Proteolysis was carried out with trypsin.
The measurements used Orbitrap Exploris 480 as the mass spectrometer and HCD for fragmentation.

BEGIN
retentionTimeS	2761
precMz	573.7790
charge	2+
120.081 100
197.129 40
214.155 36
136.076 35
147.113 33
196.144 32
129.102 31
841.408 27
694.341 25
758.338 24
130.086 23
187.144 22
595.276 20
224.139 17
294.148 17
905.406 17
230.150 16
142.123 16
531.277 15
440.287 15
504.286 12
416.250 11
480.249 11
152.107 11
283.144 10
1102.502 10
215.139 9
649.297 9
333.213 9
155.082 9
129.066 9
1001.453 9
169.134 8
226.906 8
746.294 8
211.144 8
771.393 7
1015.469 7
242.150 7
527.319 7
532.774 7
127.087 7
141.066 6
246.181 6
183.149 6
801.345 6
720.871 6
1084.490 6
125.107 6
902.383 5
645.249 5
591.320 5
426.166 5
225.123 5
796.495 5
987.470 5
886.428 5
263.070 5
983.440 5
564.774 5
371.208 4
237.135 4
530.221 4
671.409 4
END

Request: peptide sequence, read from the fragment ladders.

Converting the precursor at m/z 573.7790 (2+) to neutral mass gives 1145.543 Da.

y ions in order from the C-terminus, measured from water plus a proton (19.018):
y1 147.113: +128.095 = K
y2 246.181: +99.068 = V
y3 333.213: +87.032 = S
y4 480.249: +147.036 = M(+15.99)
y5 595.276: +115.027 = D
y6 758.338: +163.062 = Y
y7 905.406: +147.068 = F
Subtracting the last y ion from MH+: 241.14 = a gap (could be L/I + Q, in either order)

Reading, N- to C-terminus: {241.14}FYDM(ox)SVK (unresolved stretches are given as masses).

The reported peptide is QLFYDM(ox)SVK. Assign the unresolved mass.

The gap of 241.14 is QL, calculated 241.143.
Peptide mass: 1145.543 Da (calculated).

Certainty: very high, 99%
Matched peaks: immonium F at 120.081 | y1-18 at 129.102 | y1-17 at 130.086 | immonium Y at 136.076 | y1 at 147.113 | a2 at 214.155 | b2-18 at 224.139 | b2-17 at 225.123 | b2 at 242.150 | y2 at 246.181 | int(DM(ox)) at 263.070 | y3 at 333.213 | b3-18 at 371.208 | y4-64 at 416.250 | int(FYD) at 426.166 | y4 at 480.249 | y5-64 at 531.277 | precursor-18^2 at 564.774 | y5 at 595.276 | b5-18 at 649.297 | y6-64 at 694.341 | y6 at 758.338 | y7-64 at 841.408 | y7 at 905.406